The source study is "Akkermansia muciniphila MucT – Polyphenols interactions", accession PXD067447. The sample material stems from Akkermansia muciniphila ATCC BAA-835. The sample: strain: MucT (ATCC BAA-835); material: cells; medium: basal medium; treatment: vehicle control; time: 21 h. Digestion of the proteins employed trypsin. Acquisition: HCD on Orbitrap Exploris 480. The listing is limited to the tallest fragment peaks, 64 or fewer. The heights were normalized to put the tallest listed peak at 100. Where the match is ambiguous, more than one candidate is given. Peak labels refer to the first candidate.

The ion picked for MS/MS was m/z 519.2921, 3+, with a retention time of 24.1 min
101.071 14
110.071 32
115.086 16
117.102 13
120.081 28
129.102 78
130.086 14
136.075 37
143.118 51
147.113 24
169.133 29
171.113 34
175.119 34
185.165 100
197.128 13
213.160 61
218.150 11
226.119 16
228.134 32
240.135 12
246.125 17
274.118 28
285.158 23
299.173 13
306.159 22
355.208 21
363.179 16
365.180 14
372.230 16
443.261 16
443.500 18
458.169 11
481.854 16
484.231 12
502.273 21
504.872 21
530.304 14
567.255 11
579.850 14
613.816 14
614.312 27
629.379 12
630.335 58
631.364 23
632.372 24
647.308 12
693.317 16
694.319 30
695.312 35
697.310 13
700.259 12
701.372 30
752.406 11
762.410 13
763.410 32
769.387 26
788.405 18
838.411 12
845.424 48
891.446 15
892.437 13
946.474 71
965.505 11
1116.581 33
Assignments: [(101.071, "Imm-Q"), (110.071, "Imm-H"), (120.081, "Imm-F"), (129.102, "y1-H2O+"), (130.086, "y1-NH3+"), (147.113, "y1+"), (185.165, "a2+"), (213.160, "b2+"), (218.150, "y2+"), (299.173, "int. QGI"), (355.208, "y3+"), (502.273, "y4+"), (613.816, "y13-H2O++"), (614.312, "y13-NH3++"), (630.335, "y6+"), (701.372, "y7+"), (788.405, "y8+"), (845.424, "y9+"), (946.474, "y10+"), (1116.581, "y12+")]
Sequence: LVVQGITGSAGAFHAK (firm, 99%)
Mass error: +1.7 ppm
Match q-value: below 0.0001
Taxon: Akkermansia muciniphila
Observed mass: 1554.854 Da
Residues whose order the peaks leave open: L1-V2, V3-Q4, G5-I6, G11-A12